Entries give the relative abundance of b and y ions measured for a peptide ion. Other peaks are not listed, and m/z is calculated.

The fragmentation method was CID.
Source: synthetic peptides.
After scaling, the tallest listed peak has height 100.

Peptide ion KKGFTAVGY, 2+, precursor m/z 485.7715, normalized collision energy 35
-----
182.081|30.0 = y1
239.103|63.0 = y2
257.197|4.0 = b2
314.219|2.0 = b3
338.171|11.0 = y3
366.724|14.0 = b7(2+)
395.235|10.0 = b8(2+)
409.208|3.0 = y4
461.287|9.0 = b4
510.256|4.0 = y5
562.335|8.0 = b5
633.372|25.0 = b6
714.346|5.0 = y7
732.440|100.0 = b7
789.462|26.0 = b8
842.441|7.0 = y8
-----

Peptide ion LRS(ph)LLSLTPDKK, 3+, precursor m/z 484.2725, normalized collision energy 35
-----
147.113|9.0 = y1
244.147|23.0 = y4(2+)
270.192|5.0 = b2
275.208|100.0 = y2
294.671|27.0 = y5(2+)
332.183|2.0 = b5(2+)
351.213|7.0 = y6(2+)
375.699|8.0 = b6(2+)
390.235|7.0 = y3
394.729|44.0 = y7(2+)
432.241|6.0 = b7(2+)
437.191|9.0 = b3
487.287|8.0 = y4
507.813|5.0 = y9(2+)
531.291|10.0 = b9(2+)
550.275|2.0 = b4
588.335|100.0 = y5
591.312|4.0 = y10(2+)
652.852|11.0 = b11(2+)
663.359|48.0 = b5
669.363|2.0 = y11(2+)
701.419|18.0 = y6
750.391|10.0 = b6
788.451|26.0 = y7
863.475|15.0 = b7
964.523|14.0 = b8
-----

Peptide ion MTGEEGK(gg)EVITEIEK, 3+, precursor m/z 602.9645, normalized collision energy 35
-----
233.095|10.0 = b2
259.645|1.0 = y4(2+)
276.155|2.0 = y2
366.711|7.0 = y6(2+)
389.239|5.0 = y3
416.245|10.0 = y7(2+)
419.159|7.0 = b4
424.184|3.0 = b7(2+)
480.766|3.0 = y8(2+)
488.706|10.0 = b8(2+)
518.282|12.0 = y4
538.240|31.0 = b9(2+)
548.202|15.0 = b5
594.782|14.0 = b10(2+)
619.330|51.0 = y5
630.346|12.0 = y10(2+)
645.306|6.0 = b11(2+)
694.867|10.0 = y11(2+)
709.827|3.0 = b12(2+)
732.414|62.0 = y6
759.388|3.0 = y12(2+)
766.369|4.0 = b13(2+)
787.899|100.0 = y13(2+)
831.482|19.0 = y7
838.423|60.0 = y14(2+)
847.361|7.0 = b7
960.525|9.0 = y8
976.404|6.0 = b8
1075.472|5.0 = b9
-----

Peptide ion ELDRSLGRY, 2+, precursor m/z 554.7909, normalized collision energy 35
-----
182.081|6.1 = y1
338.182|4.1 = y2
376.214|79.6 = y6(2+)
395.204|12.2 = y3
433.728|6.1 = y7(2+)
464.254|100.0 = b8(2+)
490.270|51.0 = y8(2+)
508.288|8.2 = y4
514.262|8.2 = b4
595.320|20.4 = y5
714.378|6.1 = b6
771.400|4.1 = b7
927.501|2.0 = b8
-----

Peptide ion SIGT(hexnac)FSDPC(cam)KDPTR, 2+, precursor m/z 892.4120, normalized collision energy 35
-----
373.219|68.0 = y3
488.246|6.0 = y4
494.729|1.0 = y8(2+)
611.780|5.0 = y10(2+)
616.341|2.0 = y5
706.306|1.0 = b11(2+)
709.340|11.0 = b5
754.832|4.0 = b12(2+)
776.372|8.0 = y6
792.354|45.0 = y12(2+)
796.372|2.0 = b6
805.356|2.0 = b13(2+)
848.896|9.0 = y13(2+)
873.425|100.0 = y7
911.399|4.0 = b7
988.452|7.0 = y8
1008.452|2.0 = b8
1075.484|10.0 = y9
1222.552|8.0 = y10
1411.605|40.0 = b11
1583.701|2.0 = y12
1609.705|2.0 = b13
-----

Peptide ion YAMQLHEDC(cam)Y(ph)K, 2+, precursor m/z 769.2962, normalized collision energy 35
-----
235.108|4.0 = b2
366.148|4.0 = b3
372.679|2.0 = b6(2+)
390.142|12.0 = y2
466.154|3.0 = y6(2+)
494.207|10.0 = b4
522.696|8.0 = y7(2+)
550.173|37.0 = y3
574.729|4.0 = b9(2+)
586.726|11.0 = y8(2+)
607.291|15.0 = b5
652.246|85.0 = y9(2+)
665.200|33.0 = y4
687.765|29.0 = y10(2+)
696.243|11.0 = b10(2+)
744.350|39.0 = b6
794.243|25.0 = y5
873.392|20.0 = b7
931.302|100.0 = y6
988.419|37.0 = b8
1044.386|57.0 = y7
1148.450|12.0 = b9
1172.444|4.0 = y8
1303.485|12.0 = y9
1374.522|1.0 = y10
1391.480|12.0 = b10
-----

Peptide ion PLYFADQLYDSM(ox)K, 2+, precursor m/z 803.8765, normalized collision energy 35
-----
294.148|2.0 = y2
374.207|23.0 = b3
381.180|16.0 = y3
450.710|2.0 = y7(2+)
496.207|29.0 = y4
521.276|13.0 = b4
592.313|22.0 = b5
617.276|1.0 = y10(2+)
659.271|39.0 = y5
698.808|19.0 = y11(2+)
707.340|36.0 = b6
755.350|4.0 = y12(2+)
772.355|100.0 = y6
835.398|11.0 = b7
900.413|20.0 = y7
948.483|26.0 = b8
1015.440|50.0 = y8
1086.477|53.0 = y9
1111.546|19.0 = b9
1226.573|31.0 = b10
1233.546|57.0 = y10
1313.605|3.0 = b11
1396.609|51.0 = y11
1460.640|4.0 = b12
1509.693|3.0 = y12
-----

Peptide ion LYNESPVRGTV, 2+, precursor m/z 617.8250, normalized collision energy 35
-----
219.134|2.0 = y2
276.155|5.0 = y3
277.155|20.0 = b2
314.692|2.0 = y6(2+)
391.198|13.0 = b3
432.257|25.0 = y4
479.751|18.0 = y9(2+)
508.762|2.0 = b9(2+)
520.240|28.0 = b4
531.325|6.0 = y5
559.285|70.0 = b10(2+)
561.283|11.0 = y10(2+)
607.272|23.0 = b5
628.378|100.0 = y6
704.325|2.0 = b6
715.410|88.0 = y7
803.393|10.0 = b7
844.452|27.0 = y8
958.495|73.0 = y9
959.495|45.0 = b8
1016.516|4.0 = b9
1117.564|4.0 = b10
1121.559|2.0 = y10
-----

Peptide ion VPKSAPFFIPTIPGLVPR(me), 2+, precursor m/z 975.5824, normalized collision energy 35
-----
286.187|1.0 = y2
325.223|3.0 = b3
385.256|3.0 = y3
412.255|2.0 = b4
483.293|20.0 = b5
580.345|1.0 = b6
652.414|25.0 = y6
727.414|4.0 = b7
734.440|2.0 = y13(2+)
765.498|1.0 = y7
769.958|1.0 = y14(2+)
832.992|2.0 = b16(2+)
866.546|2.0 = y8
874.482|13.0 = b8
877.522|29.0 = y16(2+)
926.048|18.0 = y17(2+)
963.599|100.0 = y9
987.566|32.0 = b9
1076.683|22.0 = y10
1084.619|2.0 = b10
1185.667|1.0 = b11
1223.751|10.0 = y11
1298.751|17.0 = b12
1370.819|3.0 = y12
1467.872|76.0 = y13
1538.909|8.0 = y14
1625.941|9.0 = y15
1664.977|3.0 = b16
-----

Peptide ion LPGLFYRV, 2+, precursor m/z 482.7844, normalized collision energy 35
-----
211.144|4.0 = b2
268.166|6.0 = b3
381.250|5.0 = b4
424.245|5.0 = b7(2+)
426.242|100.0 = y7(2+)
437.251|5.0 = y3
528.318|1.0 = b5
584.319|17.0 = y4
697.403|3.0 = y5
754.425|20.0 = y6
847.482|1.0 = b7
851.477|6.0 = y7
-----

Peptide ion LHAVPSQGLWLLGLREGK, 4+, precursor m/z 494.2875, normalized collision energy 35
-----
204.134|4.0 = y2
251.150|6.0 = b2
259.658|4.0 = b5(2+)
303.174|15.0 = b6(2+)
322.187|3.0 = b3
330.195|4.0 = y6(2+)
357.882|44.0 = y9(3+)
367.203|20.0 = b7(2+)
386.737|16.0 = y7(2+)
395.714|20.0 = b8(2+)
414.584|7.0 = y11(3+)
421.256|17.0 = b4
443.279|25.0 = y8(2+)
452.256|26.0 = b9(2+)
457.270|11.0 = y12(3+)
486.281|86.0 = y13(3+)
518.631|11.0 = y14(3+)
536.319|100.0 = y9(2+)
545.296|4.0 = b10(2+)
547.991|1.0 = b15(3+)
551.654|1.0 = y15(3+)
591.005|1.0 = b16(3+)
592.861|18.0 = y10(2+)
601.838|2.0 = b11(2+)
602.362|3.0 = y5
605.341|5.0 = b6
610.012|1.0 = b17(3+)
621.372|75.0 = y11(2+)
658.380|3.0 = b12(2+)
659.383|5.0 = y6
685.401|18.0 = y12(2+)
686.890|6.0 = b13(2+)
728.917|2.0 = y13(2+)
733.399|6.0 = b7
772.468|6.0 = y7
790.421|5.0 = b8
885.552|1.0 = y8
903.505|1.0 = b9
-----